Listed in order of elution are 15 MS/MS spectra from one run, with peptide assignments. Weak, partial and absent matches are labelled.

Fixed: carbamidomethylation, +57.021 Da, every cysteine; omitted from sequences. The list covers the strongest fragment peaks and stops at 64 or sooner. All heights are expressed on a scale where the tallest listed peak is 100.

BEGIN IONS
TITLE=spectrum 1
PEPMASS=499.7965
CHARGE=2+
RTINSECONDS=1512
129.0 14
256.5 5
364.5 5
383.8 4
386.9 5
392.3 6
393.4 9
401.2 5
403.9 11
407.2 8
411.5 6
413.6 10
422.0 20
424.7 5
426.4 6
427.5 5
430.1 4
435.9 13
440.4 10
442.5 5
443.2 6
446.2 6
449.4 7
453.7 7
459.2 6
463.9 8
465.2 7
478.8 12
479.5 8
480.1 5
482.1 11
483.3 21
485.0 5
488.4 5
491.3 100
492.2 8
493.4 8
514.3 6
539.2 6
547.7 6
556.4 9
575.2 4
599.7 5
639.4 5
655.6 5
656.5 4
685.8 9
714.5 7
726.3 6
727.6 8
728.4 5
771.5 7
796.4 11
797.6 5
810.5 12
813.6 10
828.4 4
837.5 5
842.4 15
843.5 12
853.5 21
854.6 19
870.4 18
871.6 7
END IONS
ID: KGSAVQRPR, probability 99%
Modifications: none; Theoretical neutral mass: 997.5781 Da; Precursor error: +0.3 ppm; Bonds covered: 5 of 8
Fragment matches: 556.4 [y_4], 655.6 [y_5 +V], 813.6 [y_7 +SA], 870.4 [y_8 +G], 435.9 [y_8++], 727.6 [b_7], 853.5 [y_8-NH3], 426.4 [b_5-NH3], 796.4 [y_7-NH3 or a_8], 491.3 [precursor-H2O++], 871.6 [y_8 isotope]

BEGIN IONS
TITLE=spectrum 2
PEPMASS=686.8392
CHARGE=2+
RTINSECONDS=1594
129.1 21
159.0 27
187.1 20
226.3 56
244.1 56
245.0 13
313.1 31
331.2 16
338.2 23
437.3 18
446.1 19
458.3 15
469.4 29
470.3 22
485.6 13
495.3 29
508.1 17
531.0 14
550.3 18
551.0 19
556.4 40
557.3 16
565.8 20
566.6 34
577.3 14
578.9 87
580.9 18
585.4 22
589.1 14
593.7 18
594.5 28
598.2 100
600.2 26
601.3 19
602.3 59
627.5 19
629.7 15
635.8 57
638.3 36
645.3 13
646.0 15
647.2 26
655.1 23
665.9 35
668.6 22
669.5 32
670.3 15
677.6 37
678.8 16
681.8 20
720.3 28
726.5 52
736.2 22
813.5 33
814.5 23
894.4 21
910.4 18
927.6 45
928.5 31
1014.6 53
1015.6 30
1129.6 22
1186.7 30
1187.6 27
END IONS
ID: DAGDSNSGLSPKPK, probability 99%
Modifications: none; Theoretical neutral mass: 1371.6630 Da; Precursor error: +0.6 ppm; Bonds covered: 9 of 13
Fragment matches: 469.4 [y_4], 556.4 [y_5 +S], 669.5 [y_6 +L], 726.5 [y_7 +G], 813.5 [y_8 +S], 927.6 [y_9 +N], 1014.6 [y_10 +S], 508.1 [y_10++], 1186.7 [y_12 +GD], 187.1 [b_2 +DA], 244.1 [b_3 +G], 446.1 [b_5 +DS], 647.2 [b_7 +NS], 129.1 [y_1-H2O], 331.2 [a_4], 226.3 [y_2-H2O or b_3-H2O], 1129.6 [y_11 or b_12], 677.6 [precursor-H2O++], 557.3 [y_5 isotope], 670.3 [y_6 isotope], 928.5 [y_9 isotope], 1015.6 [y_10 isotope], 1187.6 [y_12 isotope]

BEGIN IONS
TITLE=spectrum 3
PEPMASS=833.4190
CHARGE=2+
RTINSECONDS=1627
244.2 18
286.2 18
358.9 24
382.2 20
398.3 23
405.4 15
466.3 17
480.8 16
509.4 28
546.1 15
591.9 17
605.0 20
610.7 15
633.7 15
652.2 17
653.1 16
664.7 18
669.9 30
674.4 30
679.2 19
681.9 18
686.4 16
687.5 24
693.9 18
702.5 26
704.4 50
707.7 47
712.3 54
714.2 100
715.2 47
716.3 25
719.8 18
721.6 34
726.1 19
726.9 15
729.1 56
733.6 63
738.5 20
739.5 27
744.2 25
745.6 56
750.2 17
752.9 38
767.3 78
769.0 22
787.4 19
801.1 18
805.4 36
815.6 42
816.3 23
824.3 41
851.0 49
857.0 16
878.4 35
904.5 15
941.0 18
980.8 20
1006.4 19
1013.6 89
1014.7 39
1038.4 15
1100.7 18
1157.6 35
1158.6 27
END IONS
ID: ISGNHGSPTASVAQSPR, probability 99%
Modifications: none; Theoretical neutral mass: 1664.8230 Da; Precursor error: +0.2 ppm; Bonds covered: 6 of 16
Fragment matches: 744.2 [y_7], 815.6 [y_8 +A], 1013.6 [y_10 +PT], 1100.7 [y_11 +S], 1157.6 [y_12 +G], 733.6 [y_15++ +GNH], 509.4 [b_5], 904.5 [b_10-H2O], 824.3 [precursor-H2O++], 1014.7 [y_10 isotope], 1158.6 [y_12 isotope]

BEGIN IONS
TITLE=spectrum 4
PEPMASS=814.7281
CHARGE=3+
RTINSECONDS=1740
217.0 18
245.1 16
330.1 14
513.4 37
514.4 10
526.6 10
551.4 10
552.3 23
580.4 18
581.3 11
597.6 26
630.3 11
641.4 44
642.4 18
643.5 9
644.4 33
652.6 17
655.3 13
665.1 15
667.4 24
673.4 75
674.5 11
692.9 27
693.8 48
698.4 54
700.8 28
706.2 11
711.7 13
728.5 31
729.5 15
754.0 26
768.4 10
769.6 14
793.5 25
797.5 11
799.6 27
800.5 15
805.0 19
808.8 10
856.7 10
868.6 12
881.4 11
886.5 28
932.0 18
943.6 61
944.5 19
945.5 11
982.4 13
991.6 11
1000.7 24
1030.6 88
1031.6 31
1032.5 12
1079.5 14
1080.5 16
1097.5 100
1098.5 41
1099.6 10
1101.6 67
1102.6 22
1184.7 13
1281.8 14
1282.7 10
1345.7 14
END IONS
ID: SEILHSSNNDPM[Oxidation]ASGSASQPLKR, probability 99%
Modifications: oxidation on M12; Theoretical neutral mass: 2441.1605 Da; Precursor error: +0.8 ppm; Bonds covered: 15 of 22
Fragment matches: 513.4 [y_4], 641.4 [y_5 +Q], 728.5 [y_6 +S], 799.6 [y_7 +A], 886.5 [y_8 +S], 943.6 [y_9 +G], 1030.6 [y_10 +S], 1101.6 [y_11 +A], 551.4 [y_11++], 1345.7 [y_13 +PM[Oxidation]], 673.4 [y_13++], 932.0 [y_18++], 1000.7 [y_19++ +H], 217.0 [b_2 +SE], 330.1 [b_3 +I], 580.4 [b_5 +LH], 667.4 [b_6 +S], 982.4 [b_9 +SNN], 1097.5 [b_10 +D], 1079.5 [b_10-H2O], 1080.5 [b_10-NH3], 552.3 [a_5], 868.6 [b_8 or y_8-H2O], 808.8 [precursor-H2O+++], 514.4 [y_4 isotope], 642.4 [y_5 isotope], 729.5 [y_6 isotope], 800.5 [y_7 isotope], 944.5 [y_9 isotope], 1031.6 [y_10 isotope], 1098.5 [b_10 isotope], 1102.6 [y_11 isotope]

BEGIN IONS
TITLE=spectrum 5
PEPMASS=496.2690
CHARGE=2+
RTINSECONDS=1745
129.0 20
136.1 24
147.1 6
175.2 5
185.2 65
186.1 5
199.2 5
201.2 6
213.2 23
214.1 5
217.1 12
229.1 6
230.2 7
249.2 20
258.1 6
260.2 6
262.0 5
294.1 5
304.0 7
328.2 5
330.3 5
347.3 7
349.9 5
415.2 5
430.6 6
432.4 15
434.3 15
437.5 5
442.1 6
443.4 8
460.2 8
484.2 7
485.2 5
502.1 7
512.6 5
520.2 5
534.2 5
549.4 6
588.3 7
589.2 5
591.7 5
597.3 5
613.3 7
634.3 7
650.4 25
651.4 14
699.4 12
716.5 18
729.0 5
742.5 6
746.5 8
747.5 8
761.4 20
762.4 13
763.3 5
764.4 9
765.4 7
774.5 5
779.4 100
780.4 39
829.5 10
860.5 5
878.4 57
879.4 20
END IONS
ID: IVETDSSLK, probability 99%
Modifications: none; Theoretical neutral mass: 990.5233 Da; Precursor error: +0.1 ppm; Bonds covered: 8 of 8
Fragment matches: 147.1 [y_1 +K], 260.2 [y_2 +L], 347.3 [y_3 +S], 434.3 [y_4 +S], 549.4 [y_5 +D], 650.4 [y_6 +T], 779.4 [y_7 +E], 878.4 [y_8 +V], 213.2 [b_2 +IV], 443.4 [b_4 +ET], 761.4 [y_7-H2O], 860.5 [y_8-H2O], 185.2 [a_2], 651.4 [y_6 isotope], 780.4 [y_7 isotope], 879.4 [y_8 isotope]

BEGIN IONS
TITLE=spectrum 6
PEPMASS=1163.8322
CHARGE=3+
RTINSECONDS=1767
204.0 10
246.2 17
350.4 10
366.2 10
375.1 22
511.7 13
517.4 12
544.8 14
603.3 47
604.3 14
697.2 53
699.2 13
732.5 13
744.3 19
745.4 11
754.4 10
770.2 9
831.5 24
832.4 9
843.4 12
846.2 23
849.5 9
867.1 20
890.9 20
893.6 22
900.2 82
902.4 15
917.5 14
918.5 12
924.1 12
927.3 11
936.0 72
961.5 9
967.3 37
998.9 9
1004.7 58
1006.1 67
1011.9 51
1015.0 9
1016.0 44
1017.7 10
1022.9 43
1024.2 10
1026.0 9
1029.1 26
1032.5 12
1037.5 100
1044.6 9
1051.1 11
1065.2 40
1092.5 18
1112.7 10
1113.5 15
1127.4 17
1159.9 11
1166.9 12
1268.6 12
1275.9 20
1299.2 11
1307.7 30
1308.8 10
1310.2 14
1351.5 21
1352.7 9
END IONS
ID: NMEAASNASPADM[Oxidation]PTDPGSHSSNATNSVEPTGGSGK, probability 90%
Modifications: oxidation on M13; Theoretical neutral mass: 3488.4692 Da; Precursor error: +1.6 ppm; Bonds covered: 12 of 35
Fragment matches: 204.0 [y_2 +GK], 603.3 [y_7], 732.5 [y_8 +E], 831.5 [y_9 +V], 1032.5 [y_11 +NS], 936.0 [y_20++], 1092.5 [y_23++ +PTD], 1307.7 [y_27++], 1351.5 [y_28++ +S], 246.2 [b_2 +NM], 375.1 [b_3 +E], 517.4 [b_5 +AA], 832.4 [y_9 isotope]

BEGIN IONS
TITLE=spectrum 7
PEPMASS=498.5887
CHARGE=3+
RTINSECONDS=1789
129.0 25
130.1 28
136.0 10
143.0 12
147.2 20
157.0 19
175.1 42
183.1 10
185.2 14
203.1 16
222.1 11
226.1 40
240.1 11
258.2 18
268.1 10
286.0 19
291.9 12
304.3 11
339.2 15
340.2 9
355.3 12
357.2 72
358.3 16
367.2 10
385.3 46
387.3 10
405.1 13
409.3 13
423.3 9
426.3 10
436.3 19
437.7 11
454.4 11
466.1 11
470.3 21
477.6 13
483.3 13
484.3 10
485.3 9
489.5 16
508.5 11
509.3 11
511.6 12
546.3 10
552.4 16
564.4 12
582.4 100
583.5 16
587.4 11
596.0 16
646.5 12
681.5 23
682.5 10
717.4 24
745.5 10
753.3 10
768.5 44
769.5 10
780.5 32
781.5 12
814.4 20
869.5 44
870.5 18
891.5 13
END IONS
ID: DSTSSM[Oxidation]TSVPKPLK, probability 99%
Modifications: oxidation on M6; Theoretical neutral mass: 1492.7443 Da; Precursor error: -0.0 ppm; Bonds covered: 10 of 13
Fragment matches: 147.2 [y_1 +K], 357.2 [y_3 +PL], 485.3 [y_4 +K], 582.4 [y_5 +P], 291.9 [y_5++], 681.5 [y_6 +V], 768.5 [y_7 +S], 869.5 [y_8 +T], 552.4 [y_10++ +SM[Oxidation]], 596.0 [y_11++ +S], 646.5 [y_12++ +T], 203.1 [b_2 +DS], 130.1 [y_1-NH3], 339.2 [y_3-H2O], 564.4 [y_5-H2O], 175.1 [a_2], 358.3 [y_3 isotope], 583.5 [y_5 isotope], 682.5 [y_6 isotope], 769.5 [y_7 isotope], 870.5 [y_8 isotope]

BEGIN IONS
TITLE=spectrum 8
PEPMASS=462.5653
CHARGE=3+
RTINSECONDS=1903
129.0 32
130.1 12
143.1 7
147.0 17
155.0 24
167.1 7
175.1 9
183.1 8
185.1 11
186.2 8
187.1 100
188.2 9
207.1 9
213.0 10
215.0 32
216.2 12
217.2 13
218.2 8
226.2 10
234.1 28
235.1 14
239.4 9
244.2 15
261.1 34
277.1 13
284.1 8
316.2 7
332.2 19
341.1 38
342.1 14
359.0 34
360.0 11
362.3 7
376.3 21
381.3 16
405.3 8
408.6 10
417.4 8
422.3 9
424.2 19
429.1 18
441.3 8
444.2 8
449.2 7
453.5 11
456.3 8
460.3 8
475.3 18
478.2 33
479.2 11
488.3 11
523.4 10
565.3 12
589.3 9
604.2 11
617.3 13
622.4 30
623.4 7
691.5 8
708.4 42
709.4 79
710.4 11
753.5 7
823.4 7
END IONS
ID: KVLM[Oxidation]EM[Oxidation]GSPFSK, probability 99%
Modifications: oxidation on M4 and oxidation on M6; Theoretical neutral mass: 1384.6731 Da; Precursor error: +0.7 ppm; Bonds covered: 9 of 11
Fragment matches: 147.0 [y_1 +K], 234.1 [y_2 +S], 381.3 [y_3 +F], 478.2 [y_4 +P], 565.3 [y_5 +S], 622.4 [y_6 +G], 523.4 [y_9++ +M[Oxidation]EM[Oxidation]], 341.1 [b_3 +KVL], 488.3 [b_4 +M[Oxidation]], 617.3 [b_5 +E], 129.0 [y_1-H2O], 460.3 [y_4-H2O or a_4], 479.2 [y_4 isotope], 623.4 [y_6 isotope]

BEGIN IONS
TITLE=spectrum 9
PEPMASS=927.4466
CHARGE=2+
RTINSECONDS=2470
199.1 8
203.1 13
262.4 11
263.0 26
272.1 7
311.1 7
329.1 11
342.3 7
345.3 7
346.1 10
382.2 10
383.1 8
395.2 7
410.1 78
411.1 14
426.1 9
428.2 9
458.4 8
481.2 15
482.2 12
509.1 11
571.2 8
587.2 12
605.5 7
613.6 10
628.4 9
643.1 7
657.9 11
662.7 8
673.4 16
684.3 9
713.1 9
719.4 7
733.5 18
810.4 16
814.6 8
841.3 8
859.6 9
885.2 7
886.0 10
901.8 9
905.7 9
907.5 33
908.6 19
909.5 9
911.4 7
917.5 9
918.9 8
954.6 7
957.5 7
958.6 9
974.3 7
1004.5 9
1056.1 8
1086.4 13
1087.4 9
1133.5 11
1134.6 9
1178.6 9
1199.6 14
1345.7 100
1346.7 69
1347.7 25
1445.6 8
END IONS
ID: M[Oxidation]DFVPDESAIKTDEIK, probability 99%
Modifications: oxidation on M1; Theoretical neutral mass: 1852.8764 Da; Precursor error: +1.2 ppm; Bonds covered: 7 of 15
Fragment matches: 605.5 [y_5], 917.5 [y_8 +AIK], 1004.5 [y_9 +S], 1133.5 [y_10 +E], 1345.7 [y_12 +PD], 673.4 [y_12++], 263.0 [b_2 +M[Oxidation]D], 410.1 [b_3 +F], 509.1 [b_4 +V], 587.2 [y_5-H2O], 382.2 [a_3], 481.2 [a_4], 733.5 [y_6 or b_13++], 411.1 [b_3 isotope], 1134.6 [y_10 isotope], 1346.7 [y_12 isotope]

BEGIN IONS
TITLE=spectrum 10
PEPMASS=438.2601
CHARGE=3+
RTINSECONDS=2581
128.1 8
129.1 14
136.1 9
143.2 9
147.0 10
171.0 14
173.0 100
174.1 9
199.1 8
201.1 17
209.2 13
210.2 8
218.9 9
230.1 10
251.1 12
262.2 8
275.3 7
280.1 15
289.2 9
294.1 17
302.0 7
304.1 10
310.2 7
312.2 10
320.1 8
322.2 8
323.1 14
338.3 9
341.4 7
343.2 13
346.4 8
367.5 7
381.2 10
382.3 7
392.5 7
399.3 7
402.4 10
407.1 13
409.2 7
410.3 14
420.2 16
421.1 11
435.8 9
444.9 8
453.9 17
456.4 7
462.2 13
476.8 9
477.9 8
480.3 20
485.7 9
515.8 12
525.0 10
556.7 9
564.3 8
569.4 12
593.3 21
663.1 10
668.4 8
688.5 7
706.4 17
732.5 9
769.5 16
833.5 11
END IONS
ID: SIAAHTVILLM[Oxidation]K, probability 99%
Modifications: oxidation on M11; Theoretical neutral mass: 1311.7584 Da; Precursor error: +0.0 ppm; Bonds covered: 7 of 11
Fragment matches: 147.0 [y_1 +K], 294.1 [y_2 +M[Oxidation]], 407.1 [y_3 +L], 732.5 [y_6 +VIL], 833.5 [y_7 +T], 485.7 [y_8++ +H], 201.1 [b_2 +SI], 343.2 [b_4 +AA], 480.3 [b_5 +H], 453.9 [b_9++], 129.1 [y_1-H2O], 462.2 [b_5-H2O], 444.9 [b_9-H2O++], 173.0 [a_2]

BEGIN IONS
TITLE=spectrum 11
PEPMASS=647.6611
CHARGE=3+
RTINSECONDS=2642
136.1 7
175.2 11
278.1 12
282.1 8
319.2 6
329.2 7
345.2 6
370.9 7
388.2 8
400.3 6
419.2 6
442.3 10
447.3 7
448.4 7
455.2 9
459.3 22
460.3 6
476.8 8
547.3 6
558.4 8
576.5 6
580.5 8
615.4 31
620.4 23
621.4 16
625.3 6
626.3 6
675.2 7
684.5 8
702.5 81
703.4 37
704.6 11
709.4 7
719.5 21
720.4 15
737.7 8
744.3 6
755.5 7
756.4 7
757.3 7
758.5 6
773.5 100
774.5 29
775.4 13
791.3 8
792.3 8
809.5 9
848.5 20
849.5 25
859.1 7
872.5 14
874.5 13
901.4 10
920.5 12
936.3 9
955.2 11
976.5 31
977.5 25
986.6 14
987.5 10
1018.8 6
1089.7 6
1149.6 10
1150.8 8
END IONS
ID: GSSLSSSSVYNVASGVANVR, probability 99%
Modifications: none; Theoretical neutral mass: 1939.9599 Da; Precursor error: +0.8 ppm; Bonds covered: 12 of 19
Fragment matches: 175.2 [y_1 +R], 388.2 [y_3 +NV], 459.3 [y_4 +A], 558.4 [y_5 +V], 615.4 [y_6 +G], 702.5 [y_7 +S], 773.5 [y_8 +A], 872.5 [y_9 +V], 986.6 [y_10 +N], 1149.6 [y_11 +Y], 625.3 [y_12++ +V], 345.2 [b_4], 792.3 [b_9], 620.4 [b_13++], 442.3 [y_4-NH3], 684.5 [y_7-H2O], 756.4 [y_8-NH3], 136.1 [imm Y], 460.3 [y_4 isotope], 703.4 [y_7 isotope], 987.5 [y_10 isotope], 1150.8 [y_11 isotope]

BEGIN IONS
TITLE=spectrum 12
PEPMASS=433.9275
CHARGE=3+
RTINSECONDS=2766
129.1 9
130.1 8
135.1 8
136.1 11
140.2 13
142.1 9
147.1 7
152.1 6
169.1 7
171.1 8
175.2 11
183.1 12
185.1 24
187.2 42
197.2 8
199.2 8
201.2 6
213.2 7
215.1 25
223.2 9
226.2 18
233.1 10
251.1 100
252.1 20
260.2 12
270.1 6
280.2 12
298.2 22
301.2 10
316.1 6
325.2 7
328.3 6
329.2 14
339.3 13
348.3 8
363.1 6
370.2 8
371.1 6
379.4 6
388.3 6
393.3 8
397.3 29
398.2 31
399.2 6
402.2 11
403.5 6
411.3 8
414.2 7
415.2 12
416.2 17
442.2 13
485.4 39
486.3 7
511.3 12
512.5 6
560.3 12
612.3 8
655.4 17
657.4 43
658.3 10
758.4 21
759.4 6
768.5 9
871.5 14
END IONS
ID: LTTLLTPYHLK, probability 99%
Modifications: none; Theoretical neutral mass: 1298.7598 Da; Precursor error: +0.7 ppm; Bonds covered: 9 of 10
Fragment matches: 147.1 [y_1 +K], 260.2 [y_2 +L], 397.3 [y_3 +H], 199.2 [y_3++], 560.3 [y_4 +Y], 657.4 [y_5 +P], 758.4 [y_6 +T], 871.5 [y_7 +L], 215.1 [b_2 +LT], 316.1 [b_3 +T], 129.1 [y_1-H2O], 197.2 [b_2-H2O], 298.2 [b_3-H2O], 411.3 [b_4-H2O], 187.2 [a_2], 329.2 [y_5++ or y_8+++], 136.1 [imm Y], 658.3 [y_5 isotope], 759.4 [y_6 isotope]

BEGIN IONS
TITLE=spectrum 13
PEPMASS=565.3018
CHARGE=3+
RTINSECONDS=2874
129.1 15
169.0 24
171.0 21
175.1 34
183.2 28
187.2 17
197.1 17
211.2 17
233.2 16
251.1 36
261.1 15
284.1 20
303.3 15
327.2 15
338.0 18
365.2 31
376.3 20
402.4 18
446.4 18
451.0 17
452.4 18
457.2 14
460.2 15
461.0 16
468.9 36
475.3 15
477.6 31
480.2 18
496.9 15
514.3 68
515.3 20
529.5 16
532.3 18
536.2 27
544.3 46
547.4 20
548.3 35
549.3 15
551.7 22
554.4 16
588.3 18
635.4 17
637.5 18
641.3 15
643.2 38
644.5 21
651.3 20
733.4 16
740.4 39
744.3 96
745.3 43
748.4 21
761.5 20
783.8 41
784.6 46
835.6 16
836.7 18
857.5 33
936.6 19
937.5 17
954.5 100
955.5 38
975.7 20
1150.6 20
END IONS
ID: IFDPAPVPLTEGGPAGR, probability 99%
Modifications: none; Theoretical neutral mass: 1692.8835 Da; Precursor error: +0.0 ppm; Bonds covered: 12 of 16
Fragment matches: 175.1 [y_1 +R], 303.3 [y_3 +AG], 457.2 [y_5 +GP], 514.3 [y_6 +G], 643.2 [y_7 +E], 744.3 [y_8 +T], 857.5 [y_9 +L], 954.5 [y_10 +P], 477.6 [y_10++], 1150.6 [y_12 +PV], 261.1 [b_2 +IF], 376.3 [b_3 +D], 544.3 [b_5 +PA], 641.3 [b_6 +P], 740.4 [b_7 +V], 233.2 [a_2], 515.3 [y_6 isotope], 745.3 [y_8 isotope], 955.5 [y_10 isotope]

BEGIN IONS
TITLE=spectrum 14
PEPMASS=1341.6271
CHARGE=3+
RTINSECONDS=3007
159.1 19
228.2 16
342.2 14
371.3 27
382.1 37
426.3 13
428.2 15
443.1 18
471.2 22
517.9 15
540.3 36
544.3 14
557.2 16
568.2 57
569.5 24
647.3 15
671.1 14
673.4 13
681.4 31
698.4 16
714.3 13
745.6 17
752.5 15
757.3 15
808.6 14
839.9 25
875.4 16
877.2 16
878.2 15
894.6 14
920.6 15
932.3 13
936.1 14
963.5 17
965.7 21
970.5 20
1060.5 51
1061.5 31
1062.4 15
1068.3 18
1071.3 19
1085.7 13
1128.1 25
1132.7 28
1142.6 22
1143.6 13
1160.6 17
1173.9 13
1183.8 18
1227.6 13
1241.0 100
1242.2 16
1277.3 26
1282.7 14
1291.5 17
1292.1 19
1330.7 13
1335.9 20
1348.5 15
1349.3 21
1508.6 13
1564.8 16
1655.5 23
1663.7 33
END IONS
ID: QVGGGWLAQDSDDLTPEDISFNSVSDKTPTESELADAK, probability 60%
Fragment matches: 963.5 [y_9], 1060.5 [y_10 +P], 1241.0 [y_23++], 1291.5 [y_24++ +T], 1085.7 [y_30+++], 1663.7 [y_31++ +A], 228.2 [b_2 +QV], 342.2 [b_4 +GG], 698.4 [b_7 +GWL], 1173.9 [b_22++], 568.2 [b_6-NH3], 681.4 [b_7-NH3], 371.3 [a_5], 752.5 [b_8-NH3 or y_21+++], 1335.9 [precursor-H2O+++], 159.1 [imm W], 1061.5 [y_10 isotope]

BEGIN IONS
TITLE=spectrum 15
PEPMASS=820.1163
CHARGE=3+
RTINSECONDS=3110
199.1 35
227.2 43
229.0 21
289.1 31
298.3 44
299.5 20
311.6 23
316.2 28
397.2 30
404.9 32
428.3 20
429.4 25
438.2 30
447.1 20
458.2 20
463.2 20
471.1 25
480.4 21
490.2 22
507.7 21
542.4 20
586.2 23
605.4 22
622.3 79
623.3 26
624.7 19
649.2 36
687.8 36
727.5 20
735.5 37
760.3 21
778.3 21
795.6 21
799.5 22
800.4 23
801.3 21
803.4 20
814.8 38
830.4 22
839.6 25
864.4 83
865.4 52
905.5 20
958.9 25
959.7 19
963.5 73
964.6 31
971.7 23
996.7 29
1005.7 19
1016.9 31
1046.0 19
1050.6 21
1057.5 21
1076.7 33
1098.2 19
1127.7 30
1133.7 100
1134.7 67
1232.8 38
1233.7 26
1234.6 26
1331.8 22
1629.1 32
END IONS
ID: LLAMICQPAEVVGLVEIPNHVR, probability 99%
Modifications: only the fixed ones; Theoretical neutral mass: 2457.3236 Da; Precursor error: +1.4 ppm; Bonds covered: 13 of 21
Fragment matches: 622.3 [y_5], 311.6 [y_5++], 735.5 [y_6 +I], 864.4 [y_7 +E], 963.5 [y_8 +V], 1076.7 [y_9 +L], 1133.7 [y_10 +G], 1232.8 [y_11 +V], 1331.8 [y_12 +V], 1629.1 [y_15 +PAE], 227.2 [b_2 +LL], 298.3 [b_3 +A], 429.4 [b_4 +M], 542.4 [b_5 +I], 830.4 [b_7 +CQ], 1127.7 [b_10 +PAE], 199.1 [a_2], 958.9 [b_18-H2O++ or y_17++], 623.3 [y_5 isotope], 865.4 [y_7 isotope], 964.6 [y_8 isotope], 1134.7 [y_10 isotope], 1233.7 [y_11 isotope]

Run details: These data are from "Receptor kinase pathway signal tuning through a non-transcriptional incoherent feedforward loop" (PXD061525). The biological source of the sample is Arabidopsis thaliana. The study asks how CLE45 peptide signalling through the receptor kinase BAM3 regulates its downstream effector MAKR5 in Arabidopsis vascular development. MAKR5-GFP was immunoprecipitated from wild-type or bam3-2 backgrounds after mock or CLE45 treatment in three experiments (roots, seedlings, VISUAL-assay cotyledons). Interactors and MAKR5 phosphorylation were analysed by LC-MS/MS. The sample: treatment: CLE45 peptide; material: roots; dose: 20 nM; time: 3 h treatment; extract: anti-GFP immunoprecipitate, gel lane 15-250 kDa. The protease used was trypsin. The measurements were made on Orbitrap Fusion. Fragments were measured at unit resolution, so match them within 0.5 m/z.